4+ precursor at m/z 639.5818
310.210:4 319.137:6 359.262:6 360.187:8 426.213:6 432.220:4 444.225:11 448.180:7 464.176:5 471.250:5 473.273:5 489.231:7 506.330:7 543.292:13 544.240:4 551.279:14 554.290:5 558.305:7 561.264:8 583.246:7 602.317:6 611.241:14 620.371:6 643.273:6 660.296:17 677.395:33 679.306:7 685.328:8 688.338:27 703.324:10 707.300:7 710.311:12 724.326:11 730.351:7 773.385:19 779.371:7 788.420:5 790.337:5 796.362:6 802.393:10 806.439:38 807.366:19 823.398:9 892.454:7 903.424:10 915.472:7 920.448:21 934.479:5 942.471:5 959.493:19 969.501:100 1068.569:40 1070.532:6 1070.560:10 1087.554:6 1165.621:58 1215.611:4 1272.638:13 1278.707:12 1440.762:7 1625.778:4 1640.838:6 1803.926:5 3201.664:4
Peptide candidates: {"(ac)-AMKAVC(cam)VLKGDGPVQGTIHFEQK": "98%"}
Elemental formula: C112H183N31O33S2; Mass error: -2.2 ppm; Intensity explained: 21%; Bonds covered: 11 of 22; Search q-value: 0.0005; Organism: Mus musculus; Stretches of unproven order: A1-A4, K9-D11, P13-V14, G16-I18, F20-K23
Peaks accounted for:
* 688.338 = y5
* 959.493 = y8
* 551.279 = y4
* 543.292 = b5
* 1272.638 = b12
* 444.225 = b4
* 703.324 = b6
* 802.393 = b7
* 915.472 = b8
* 1087.554 = y9
* 426.213 = b4-H2O
* 1070.532 = y9-NH3
* 1640.838 = y15
* 942.471 = y8-NH3
* 934.479 = b18++
* 471.250 = y8-H2O++
* 1215.611 = b11

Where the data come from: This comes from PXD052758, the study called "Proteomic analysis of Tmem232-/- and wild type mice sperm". Taxon: Mus musculus. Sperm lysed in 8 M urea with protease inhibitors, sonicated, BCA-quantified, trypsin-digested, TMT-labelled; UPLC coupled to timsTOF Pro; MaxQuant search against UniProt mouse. Sample details: material: sperm from caudal epididymis; time: 8 weeks old; multiplexed genotypes: Tmem232 knockout and wild type. Proteolysis: trypsin. The spectra were recorded on timsTOF Pro. Peaks come from MaxQuant's processed lists, in which most multiply charged fragments are given as 1+.